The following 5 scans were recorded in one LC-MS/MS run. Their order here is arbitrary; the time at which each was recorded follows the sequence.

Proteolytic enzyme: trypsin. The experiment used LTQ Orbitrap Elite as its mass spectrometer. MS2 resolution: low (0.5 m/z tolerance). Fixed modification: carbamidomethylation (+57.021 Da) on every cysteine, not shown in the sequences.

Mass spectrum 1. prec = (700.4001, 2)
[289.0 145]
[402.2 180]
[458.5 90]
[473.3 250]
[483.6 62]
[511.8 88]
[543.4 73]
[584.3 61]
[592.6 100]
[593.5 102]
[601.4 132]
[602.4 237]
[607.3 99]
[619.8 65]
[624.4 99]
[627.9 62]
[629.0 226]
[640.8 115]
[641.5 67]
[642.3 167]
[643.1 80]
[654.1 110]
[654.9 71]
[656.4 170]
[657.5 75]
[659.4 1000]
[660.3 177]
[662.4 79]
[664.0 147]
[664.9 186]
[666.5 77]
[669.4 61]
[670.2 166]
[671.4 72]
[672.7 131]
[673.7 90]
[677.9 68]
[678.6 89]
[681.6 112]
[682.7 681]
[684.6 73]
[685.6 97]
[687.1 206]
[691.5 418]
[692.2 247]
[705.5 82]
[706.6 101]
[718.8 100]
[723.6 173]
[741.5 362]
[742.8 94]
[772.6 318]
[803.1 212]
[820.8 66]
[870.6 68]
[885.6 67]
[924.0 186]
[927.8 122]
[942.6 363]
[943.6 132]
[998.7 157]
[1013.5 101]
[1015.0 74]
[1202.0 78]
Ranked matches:
1) VVSTAGLLGEAINR 99%
Ion assignments:
m/z 659.4: y6
m/z 691.5: p-18^2+
m/z 942.6: y9
m/z 741.5: b8
m/z 772.6: y7
m/z 473.3: y4
m/z 602.4: y5
m/z 402.2: y3
m/z 660.3: y6 isotope
m/z 723.6: b8-18
m/z 998.7: b11
m/z 289.0: y2
m/z 943.6: y9 isotope
m/z 601.4: y12^2+
m/z 927.8: b10
m/z 1013.5: y10
m/z 458.5: b5
m/z 885.6: y8
m/z 641.5: y6-18
m/z 584.3: y5-18
RT: 62.6 min

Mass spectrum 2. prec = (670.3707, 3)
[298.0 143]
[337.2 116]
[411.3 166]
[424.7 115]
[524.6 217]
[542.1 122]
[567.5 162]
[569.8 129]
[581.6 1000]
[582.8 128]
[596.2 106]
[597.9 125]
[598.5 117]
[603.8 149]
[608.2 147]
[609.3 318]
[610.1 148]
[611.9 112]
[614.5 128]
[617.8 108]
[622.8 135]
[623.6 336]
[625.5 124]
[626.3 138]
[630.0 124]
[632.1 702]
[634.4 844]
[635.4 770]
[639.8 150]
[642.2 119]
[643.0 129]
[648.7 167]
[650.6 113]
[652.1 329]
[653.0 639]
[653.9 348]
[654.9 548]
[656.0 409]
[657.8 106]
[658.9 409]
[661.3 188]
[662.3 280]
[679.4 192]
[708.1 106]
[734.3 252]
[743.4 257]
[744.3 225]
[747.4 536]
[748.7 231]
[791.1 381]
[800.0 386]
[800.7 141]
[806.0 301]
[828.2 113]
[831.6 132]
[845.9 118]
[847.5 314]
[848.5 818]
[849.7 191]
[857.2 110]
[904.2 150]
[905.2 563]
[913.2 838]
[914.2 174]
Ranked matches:
1) AILLLAEHDNATLSDLTAK 99%
Ion assignments:
m/z 581.6: b11^2+
m/z 634.4: y6
m/z 913.2: y17^2+
m/z 848.5: y8
m/z 632.1: b12^2+
m/z 747.4: y7
m/z 800.0: y15^2+
m/z 609.3: y17^3+
m/z 743.4: y14^2+
m/z 849.7: y8 isotope
m/z 411.3: b4
m/z 845.9: b16^2+
m/z 708.1: y13^2+
RT: 67.6 min

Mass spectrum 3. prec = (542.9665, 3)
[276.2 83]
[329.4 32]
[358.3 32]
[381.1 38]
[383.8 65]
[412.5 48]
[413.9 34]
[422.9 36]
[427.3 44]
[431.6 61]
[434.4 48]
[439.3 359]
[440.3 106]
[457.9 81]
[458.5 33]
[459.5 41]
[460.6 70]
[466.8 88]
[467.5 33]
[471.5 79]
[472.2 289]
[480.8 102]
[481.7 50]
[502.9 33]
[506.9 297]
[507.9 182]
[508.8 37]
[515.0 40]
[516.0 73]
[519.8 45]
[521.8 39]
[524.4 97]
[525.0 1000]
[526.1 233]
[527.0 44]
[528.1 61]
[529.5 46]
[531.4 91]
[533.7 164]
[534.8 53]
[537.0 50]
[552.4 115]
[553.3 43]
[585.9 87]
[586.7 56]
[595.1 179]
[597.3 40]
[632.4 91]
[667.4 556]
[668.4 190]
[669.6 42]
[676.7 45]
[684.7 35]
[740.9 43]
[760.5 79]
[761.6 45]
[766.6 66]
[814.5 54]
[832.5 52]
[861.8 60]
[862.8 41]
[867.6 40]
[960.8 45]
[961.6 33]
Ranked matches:
1) KLGQLGYTVDLYTR 99%
Ion assignments:
m/z 667.4: y5
m/z 439.3: y3
m/z 506.9: y8-18^2+
m/z 668.4: y5 isotope
m/z 595.1: b11^2+
m/z 552.4: y4
m/z 440.3: y3 isotope
m/z 480.8: b9^2+
m/z 585.9: b11-18^2+
m/z 276.2: y2
m/z 760.5: b7
m/z 516.0: y8^2+
m/z 766.6: y6
m/z 434.4: y7^2+
m/z 761.6: b7 isotope
m/z 427.3: b4
m/z 553.3: y4 isotope
m/z 867.6: y7
RT: 57.4 min

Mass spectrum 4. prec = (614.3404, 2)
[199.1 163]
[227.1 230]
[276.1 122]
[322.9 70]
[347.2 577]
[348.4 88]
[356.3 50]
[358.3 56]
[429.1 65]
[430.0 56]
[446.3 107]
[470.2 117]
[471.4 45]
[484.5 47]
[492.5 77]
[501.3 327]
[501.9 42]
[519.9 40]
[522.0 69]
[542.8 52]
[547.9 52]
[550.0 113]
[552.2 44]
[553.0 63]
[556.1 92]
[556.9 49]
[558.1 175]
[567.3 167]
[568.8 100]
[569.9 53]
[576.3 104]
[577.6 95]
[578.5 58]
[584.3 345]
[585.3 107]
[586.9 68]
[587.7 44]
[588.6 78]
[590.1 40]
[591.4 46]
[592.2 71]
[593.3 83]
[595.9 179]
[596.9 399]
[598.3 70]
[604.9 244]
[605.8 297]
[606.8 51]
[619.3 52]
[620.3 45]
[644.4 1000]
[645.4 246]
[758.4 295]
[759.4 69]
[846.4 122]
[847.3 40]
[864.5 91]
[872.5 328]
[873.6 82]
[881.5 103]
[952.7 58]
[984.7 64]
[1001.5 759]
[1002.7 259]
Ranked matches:
1) IIENNPTVATR 99%
Ion assignments:
m/z 644.4: y6
m/z 1001.5: y9
m/z 347.2: y3
m/z 584.3: b5
m/z 872.5: y8
m/z 501.3: y9^2+
m/z 758.4: y7
m/z 1002.7: y9 isotope
m/z 645.4: y6 isotope
m/z 227.1: b2
m/z 558.1: y10^2+
m/z 567.3: b5-17
m/z 199.1: a2
m/z 276.1: y2
m/z 470.2: b4
m/z 446.3: y4
m/z 585.3: b5 isotope
m/z 881.5: b8
m/z 864.5: b8-17
m/z 873.6: y8 isotope
m/z 759.4: y7 isotope
m/z 356.3: b3
m/z 471.4: b4 isotope
RT: 24.4 min

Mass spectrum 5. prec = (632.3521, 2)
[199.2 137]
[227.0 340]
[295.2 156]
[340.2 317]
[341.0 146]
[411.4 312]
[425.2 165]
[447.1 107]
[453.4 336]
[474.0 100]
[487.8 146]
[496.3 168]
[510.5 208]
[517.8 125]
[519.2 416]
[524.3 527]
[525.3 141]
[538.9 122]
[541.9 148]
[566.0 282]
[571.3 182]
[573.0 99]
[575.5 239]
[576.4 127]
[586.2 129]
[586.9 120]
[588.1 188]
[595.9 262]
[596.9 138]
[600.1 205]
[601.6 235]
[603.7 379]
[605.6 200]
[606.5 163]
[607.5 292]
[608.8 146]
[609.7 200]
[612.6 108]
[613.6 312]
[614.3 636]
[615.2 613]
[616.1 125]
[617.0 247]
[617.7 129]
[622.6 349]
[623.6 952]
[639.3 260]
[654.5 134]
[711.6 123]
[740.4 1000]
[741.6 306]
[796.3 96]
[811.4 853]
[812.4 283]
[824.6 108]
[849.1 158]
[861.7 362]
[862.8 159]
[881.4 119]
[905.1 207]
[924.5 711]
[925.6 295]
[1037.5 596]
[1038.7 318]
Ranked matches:
1) ILILATDGYER 99%
Ion assignments:
m/z 740.4: y6
m/z 623.6: p-18^2+
m/z 811.4: y7
m/z 924.5: y8
m/z 1037.5: y9
m/z 524.3: y4
m/z 519.2: y9^2+
m/z 453.4: b4
m/z 1038.7: y9 isotope
m/z 340.2: b3
m/z 925.6: y8 isotope
m/z 607.5: b6-18
m/z 812.4: y7 isotope
m/z 639.3: y5
m/z 525.3: y4 isotope
m/z 199.2: a2
RT: 57.0 min